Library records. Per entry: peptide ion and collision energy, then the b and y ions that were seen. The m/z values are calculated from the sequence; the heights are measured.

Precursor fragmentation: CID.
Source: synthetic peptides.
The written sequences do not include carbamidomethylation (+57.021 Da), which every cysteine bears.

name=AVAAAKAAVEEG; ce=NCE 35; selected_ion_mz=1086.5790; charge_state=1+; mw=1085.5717
- 1011.547 | 100 (b11);
- 753.462 | 75 (b9);
- 882.504 | 58 (b10);
- 583.356 | 51 (b7);
- 654.393 | 34 (b8);
- 512.319 | 16 (b6);
- 703.362 | 14 (y7);
- 384.224 | 13 (b5);
- 774.399 | 11 (y8);
- 916.473 | 10 (y10);
- 845.436 | 9 (y9);
- 313.187 | 1 (b4);
- 575.267 | 1 (y6)
END

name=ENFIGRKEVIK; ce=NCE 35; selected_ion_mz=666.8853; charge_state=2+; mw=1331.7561
- 1073.574 | 100 (b9);
- 602.364 | 75 (y10 2+);
- 1186.658 | 71 (b10);
- 942.609 | 69 (y8);
- 504.245 | 67 (b4);
- 391.161 | 63 (b3);
- 260.197 | 61 (y2);
- 1089.678 | 45 (y9);
- 593.833 | 40 (b10 2+);
- 488.308 | 34 (y4);
- 561.267 | 30 (b5);
- 537.291 | 28 (b9 2+);
- 1203.721 | 22 (y10);
- 415.266 | 21 (y7 2+);
- 471.808 | 21 (y8 2+);
- 829.525 | 21 (y7);
- 545.343 | 20 (y9 2+);
- 244.093 | 17 (b2);
- 616.403 | 16 (y5);
- 772.504 | 14 (y6);
- 845.463 | 14 (b7);
- 717.368 | 10 (b6);
- 386.756 | 9 (y6 2+);
- 974.505 | 8 (b8);
- 423.235 | 6 (b7 2+);
- 487.756 | 6 (b8 2+);
- 308.705 | 5 (y5 2+);
- 359.265 | 5 (y3)
END

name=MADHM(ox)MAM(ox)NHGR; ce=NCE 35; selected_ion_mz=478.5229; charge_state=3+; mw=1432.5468
- 651.760 | 100 (y11 2+);
- 616.242 | 74 (y10 2+);
- 558.728 | 48 (y9 2+);
- 369.199 | 13 (y3);
- 490.199 | 13 (y8 2+);
- 175.119 | 9 (y1);
- 203.085 | 9 (b2);
- 232.140 | 9 (y2);
- 318.112 | 9 (b3);
- 351.161 | 9 (y6 2+);
- 416.681 | 9 (y7 2+);
- 602.206 | 9 (b5);
- 630.278 | 9 (y5);
- 455.171 | 4 (b4);
- 601.714 | 4 (b10 2+)
END

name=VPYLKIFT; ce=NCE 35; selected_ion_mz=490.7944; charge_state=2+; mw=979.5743
- 441.260 | 100 (y7 2+);
- 784.460 | 17 (y6);
- 431.265 | 13 (b7 2+);
- 473.276 | 13 (b4);
- 392.734 | 6 (y6 2+);
- 197.128 | 5 (b2);
- 621.397 | 5 (y5);
- 861.523 | 5 (b7);
- 508.313 | 4 (y4);
- 881.513 | 4 (y7);
- 360.192 | 3 (b3);
- 714.455 | 3 (b6);
- 267.134 | 2 (y2);
- 601.371 | 1 (b5)
END